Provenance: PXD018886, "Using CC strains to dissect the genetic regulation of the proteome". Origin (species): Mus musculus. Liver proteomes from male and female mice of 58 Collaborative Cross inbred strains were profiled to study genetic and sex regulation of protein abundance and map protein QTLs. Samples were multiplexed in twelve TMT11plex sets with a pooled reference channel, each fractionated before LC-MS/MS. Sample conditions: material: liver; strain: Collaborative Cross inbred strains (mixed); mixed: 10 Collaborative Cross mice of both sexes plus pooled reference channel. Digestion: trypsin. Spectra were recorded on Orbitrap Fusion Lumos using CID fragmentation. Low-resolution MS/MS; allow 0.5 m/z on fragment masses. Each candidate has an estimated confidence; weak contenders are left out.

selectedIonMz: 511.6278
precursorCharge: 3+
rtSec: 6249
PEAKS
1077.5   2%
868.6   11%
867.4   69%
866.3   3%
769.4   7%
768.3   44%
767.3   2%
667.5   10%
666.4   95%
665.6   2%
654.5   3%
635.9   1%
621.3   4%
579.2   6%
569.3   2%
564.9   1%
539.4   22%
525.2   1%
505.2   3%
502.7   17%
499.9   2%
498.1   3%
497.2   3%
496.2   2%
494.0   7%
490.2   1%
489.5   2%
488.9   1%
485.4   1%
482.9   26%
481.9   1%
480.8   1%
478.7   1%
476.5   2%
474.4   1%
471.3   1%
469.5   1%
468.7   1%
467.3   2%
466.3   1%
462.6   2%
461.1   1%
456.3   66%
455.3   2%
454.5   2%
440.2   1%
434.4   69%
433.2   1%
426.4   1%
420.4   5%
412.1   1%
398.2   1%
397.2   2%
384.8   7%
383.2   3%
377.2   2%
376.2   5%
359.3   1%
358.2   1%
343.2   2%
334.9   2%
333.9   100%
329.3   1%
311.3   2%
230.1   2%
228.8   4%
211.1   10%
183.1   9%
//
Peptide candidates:
1. [+229.1629]-YIDFVPIPSPR (confidence 0.99)
PTMs: a TMT 6/10/11-plex tag on the N-terminus | Elemental formula: C71[13C]4H114N15[15N]O18 | Monoisotopic mass: 1531.8602 Da | Precursor error: +0.9 ppm | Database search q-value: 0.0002 | Organism: Mus musculus | Precursor neutral mass: 1531.862 Da | Residues whose order the peaks leave open: Y1-D3, P8-R11
Marked peaks:
| m/z | ion |
|---|---|
| 228.8 | y4++ |
| 333.9 | y6++ |
| 383.2 | y7++ |
| 384.8 | b4++ |
| 434.4 | b5++ |
| 456.3 | y4 |
| 482.9 | b6++ |
| 505.2 | y9-H2O++ |
| 539.4 | b7++ |
| 621.3 | b3 |
| 666.4 | y6 |
| 667.5 | y6 iso1 |
| 768.3 | b4 |
| 769.4 | b4 iso1 |
| 867.4 | b5 |